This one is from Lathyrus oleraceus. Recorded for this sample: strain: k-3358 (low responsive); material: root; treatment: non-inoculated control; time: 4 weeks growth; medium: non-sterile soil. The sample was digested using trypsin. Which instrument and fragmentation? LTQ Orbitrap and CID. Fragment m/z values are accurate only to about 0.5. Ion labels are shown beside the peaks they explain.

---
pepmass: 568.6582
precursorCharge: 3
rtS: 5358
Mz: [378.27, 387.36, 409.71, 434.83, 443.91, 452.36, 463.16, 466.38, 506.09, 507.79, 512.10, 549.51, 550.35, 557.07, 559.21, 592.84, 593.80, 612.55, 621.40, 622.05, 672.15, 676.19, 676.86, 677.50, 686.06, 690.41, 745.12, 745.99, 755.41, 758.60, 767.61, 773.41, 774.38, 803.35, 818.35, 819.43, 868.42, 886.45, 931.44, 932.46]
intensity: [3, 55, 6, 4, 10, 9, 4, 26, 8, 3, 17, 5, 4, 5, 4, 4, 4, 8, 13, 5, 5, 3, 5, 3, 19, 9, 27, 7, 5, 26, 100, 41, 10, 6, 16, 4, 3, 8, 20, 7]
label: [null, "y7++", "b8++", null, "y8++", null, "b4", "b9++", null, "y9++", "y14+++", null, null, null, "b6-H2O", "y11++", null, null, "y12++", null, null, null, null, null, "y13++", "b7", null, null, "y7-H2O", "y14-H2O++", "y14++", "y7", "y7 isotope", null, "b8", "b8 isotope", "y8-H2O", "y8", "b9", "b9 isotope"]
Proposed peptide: GLYEGGIKLPTDIISK, 99%
PTMs: none; Elemental formula: C78H130N18O24; Error: +1.3 ppm; Intensity explained: 79%; Bonds covered: 7 of 15; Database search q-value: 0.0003; Order not fixed by the main ion series: G1-L2, G6-I7, P10-K16